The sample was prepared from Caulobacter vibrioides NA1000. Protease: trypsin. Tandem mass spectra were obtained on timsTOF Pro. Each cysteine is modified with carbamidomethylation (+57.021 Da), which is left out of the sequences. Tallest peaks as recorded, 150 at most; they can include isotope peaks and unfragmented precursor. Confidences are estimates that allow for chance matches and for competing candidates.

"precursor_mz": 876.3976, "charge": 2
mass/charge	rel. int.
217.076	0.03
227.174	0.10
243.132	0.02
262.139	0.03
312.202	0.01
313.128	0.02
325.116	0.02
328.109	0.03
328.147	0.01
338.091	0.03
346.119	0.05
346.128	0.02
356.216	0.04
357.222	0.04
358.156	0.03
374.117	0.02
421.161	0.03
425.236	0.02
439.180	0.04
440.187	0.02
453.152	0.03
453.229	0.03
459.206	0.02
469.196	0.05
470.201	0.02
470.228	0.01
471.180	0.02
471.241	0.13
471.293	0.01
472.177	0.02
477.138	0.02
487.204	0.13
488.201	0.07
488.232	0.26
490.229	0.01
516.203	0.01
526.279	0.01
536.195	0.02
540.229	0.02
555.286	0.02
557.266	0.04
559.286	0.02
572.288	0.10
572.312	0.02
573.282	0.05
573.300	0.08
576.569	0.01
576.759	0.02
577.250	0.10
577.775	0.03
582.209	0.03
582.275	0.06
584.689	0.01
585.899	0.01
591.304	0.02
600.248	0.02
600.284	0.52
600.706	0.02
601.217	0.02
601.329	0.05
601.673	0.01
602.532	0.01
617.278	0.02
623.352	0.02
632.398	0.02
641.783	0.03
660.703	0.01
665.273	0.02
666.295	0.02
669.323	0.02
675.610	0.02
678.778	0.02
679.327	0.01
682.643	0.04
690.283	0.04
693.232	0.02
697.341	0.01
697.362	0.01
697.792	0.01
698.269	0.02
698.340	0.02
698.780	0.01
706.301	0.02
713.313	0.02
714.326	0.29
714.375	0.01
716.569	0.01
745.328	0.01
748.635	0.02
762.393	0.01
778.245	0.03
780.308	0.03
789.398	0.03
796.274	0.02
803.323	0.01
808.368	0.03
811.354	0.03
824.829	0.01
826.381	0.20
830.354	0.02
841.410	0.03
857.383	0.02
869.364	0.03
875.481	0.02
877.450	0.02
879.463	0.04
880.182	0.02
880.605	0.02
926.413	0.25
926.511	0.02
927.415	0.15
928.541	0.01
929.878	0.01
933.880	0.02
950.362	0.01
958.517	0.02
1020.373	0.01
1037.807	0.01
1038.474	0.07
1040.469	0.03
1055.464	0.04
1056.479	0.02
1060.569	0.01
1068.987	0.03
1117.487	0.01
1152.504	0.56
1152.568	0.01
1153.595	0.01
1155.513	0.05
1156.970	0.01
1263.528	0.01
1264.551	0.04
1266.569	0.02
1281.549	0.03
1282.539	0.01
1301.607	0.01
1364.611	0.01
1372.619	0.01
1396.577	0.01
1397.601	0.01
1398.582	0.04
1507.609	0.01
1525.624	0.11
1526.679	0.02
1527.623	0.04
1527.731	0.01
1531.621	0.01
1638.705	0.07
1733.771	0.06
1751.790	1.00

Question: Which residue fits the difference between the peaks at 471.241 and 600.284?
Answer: Observed difference: 129.043. Matching residue: glutamate (E). Residue mass: 129.043.

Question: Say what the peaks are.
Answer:
b2 227.174
internal IE 243.132
y2 262.139
b3 356.216
internal EDE 374.117
internal PEPD 439.180
b4-H2O 453.229
y4-H2O 470.228
b4 471.241
internal IEDE 487.204
y4 488.232
a5 572.288
y10 2+ 576.759
b5-H2O 582.275
y5-NH3 600.248
b5 600.284
y5 617.278
internal PEPDPE 665.273
b6-H2O 679.327
y12-NH3 2+ 690.283
b6 697.341
y12 2+ 698.780
y6 714.326
b7-H2O 808.368
y7-H2O 811.354
b7 826.381
y8 926.413
y8 13C 927.415
b9 1038.474
y9 1055.464
b10-H2O 1117.487
y10 1152.504
y11-H2O 1263.528
b11 1264.551
y11 1281.549
y12 1396.577
y13-H2O 1507.609
y13 1525.624
y14 1638.705
precursor 1751.790

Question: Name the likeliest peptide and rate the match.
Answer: IIEDEPEPDPEPEDK (99%)

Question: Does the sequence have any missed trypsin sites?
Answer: Missed sites: 0.